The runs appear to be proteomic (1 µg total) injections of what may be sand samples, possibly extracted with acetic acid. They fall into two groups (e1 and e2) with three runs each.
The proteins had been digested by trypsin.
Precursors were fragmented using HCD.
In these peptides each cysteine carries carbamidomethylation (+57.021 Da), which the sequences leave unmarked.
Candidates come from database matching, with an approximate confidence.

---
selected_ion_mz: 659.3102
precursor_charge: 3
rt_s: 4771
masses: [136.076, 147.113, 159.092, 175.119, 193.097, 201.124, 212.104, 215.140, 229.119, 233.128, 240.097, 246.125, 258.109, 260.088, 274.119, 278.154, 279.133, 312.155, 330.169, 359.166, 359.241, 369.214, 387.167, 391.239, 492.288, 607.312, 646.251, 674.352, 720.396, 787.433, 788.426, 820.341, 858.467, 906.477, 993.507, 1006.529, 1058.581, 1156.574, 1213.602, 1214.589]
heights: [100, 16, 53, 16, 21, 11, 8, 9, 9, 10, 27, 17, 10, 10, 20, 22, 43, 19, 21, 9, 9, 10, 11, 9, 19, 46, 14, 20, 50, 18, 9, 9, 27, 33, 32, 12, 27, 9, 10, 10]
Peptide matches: {"EQFSDGVGYSWIDTLMK": "confident, 99%"}
Modified residues: none
Chemical formula: C89H130N20O29S
Monoisotopic mass: 1974.9033 Da
Share of listed intensity explained: 70%
Backbone bonds with an ion: 11 of 16
Order not shown by the fragments: E1-Q2, F3-V7
Annotation: [(136.076, "imm(Y)"), (159.092, "imm(W)"), (720.396, "y6+"), (607.312, "y5+"), (906.477, "y7+"), (993.507, "y8+"), (240.097, "b2-H2O+"), (278.154, "y2+"), (330.169, "IDT internal"), (274.119, "SW internal"), (492.288, "y4+"), (312.155, "IDT-H2O internal"), (246.125, "SW-CO internal"), (147.113, "y1+"), (646.251, "b6-H2O+"), (201.124, "ID-CO internal"), (387.167, "b3-H2O+"), (258.109, "b2+"), (260.088, "SDG internal"), (1213.602, "y10+"), (229.119, "ID internal"), (391.239, "y3+"), (820.341, "b8+"), (215.140, "TL internal"), (1156.574, "y9+")]
Probably co-isolated: YPSLAIAEDIAR [z=2] - y1+ 175.119, y3+ 359.241, y6+ 674.352, y7+ 787.433, y8+ 858.467, y10+ 1058.581